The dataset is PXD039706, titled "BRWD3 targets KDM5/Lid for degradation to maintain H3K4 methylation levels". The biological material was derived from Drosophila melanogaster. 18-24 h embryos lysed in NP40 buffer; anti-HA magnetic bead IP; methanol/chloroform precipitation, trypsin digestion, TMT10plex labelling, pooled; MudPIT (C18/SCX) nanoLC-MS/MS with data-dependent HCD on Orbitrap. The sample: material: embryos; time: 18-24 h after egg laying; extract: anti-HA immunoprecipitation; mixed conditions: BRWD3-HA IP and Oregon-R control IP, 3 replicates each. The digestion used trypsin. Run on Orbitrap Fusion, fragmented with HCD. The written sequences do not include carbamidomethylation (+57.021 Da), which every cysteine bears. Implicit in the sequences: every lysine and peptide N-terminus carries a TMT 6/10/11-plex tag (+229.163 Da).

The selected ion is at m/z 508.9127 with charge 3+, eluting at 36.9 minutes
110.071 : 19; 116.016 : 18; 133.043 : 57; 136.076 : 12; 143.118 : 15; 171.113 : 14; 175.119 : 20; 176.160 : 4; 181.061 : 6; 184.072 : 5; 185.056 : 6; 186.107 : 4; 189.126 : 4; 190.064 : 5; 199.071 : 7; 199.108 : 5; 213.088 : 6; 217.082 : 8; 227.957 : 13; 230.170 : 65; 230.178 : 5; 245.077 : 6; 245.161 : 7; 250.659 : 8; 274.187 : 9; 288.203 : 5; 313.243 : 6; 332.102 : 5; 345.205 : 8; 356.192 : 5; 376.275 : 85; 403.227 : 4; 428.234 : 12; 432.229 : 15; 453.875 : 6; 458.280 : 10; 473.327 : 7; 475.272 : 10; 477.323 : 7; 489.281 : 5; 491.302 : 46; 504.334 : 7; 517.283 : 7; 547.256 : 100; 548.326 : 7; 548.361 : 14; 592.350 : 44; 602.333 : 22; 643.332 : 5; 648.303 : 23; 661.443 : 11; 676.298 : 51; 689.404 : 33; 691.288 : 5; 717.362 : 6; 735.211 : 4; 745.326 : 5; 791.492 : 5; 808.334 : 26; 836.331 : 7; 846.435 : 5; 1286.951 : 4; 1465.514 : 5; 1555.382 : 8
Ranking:
1) SDDECPTDK (0.99)
Monoisotopic mass: 1523.7179 Da | Mass error: -1.1 ppm | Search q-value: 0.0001 | From protein: Dumpy, isoform Q (dpy, M9PB30) | Protein positions: 22288-22296 | Protein's organism: Drosophila melanogaster | Neutral mass: 1523.716 Da
Marked peaks:
547.256	b3
376.275	y1
230.170	whole tag
133.043	Imm-C(cam)
676.298	b4
491.302	y2
592.350	y3
689.404	y4
808.334	a5
648.303	a4
432.229	b2
171.113	int PT-CO
345.205	y4 2+
217.082	int TD
199.071	int TD-H2O
836.331	b5
245.077	int DE
199.108	int PT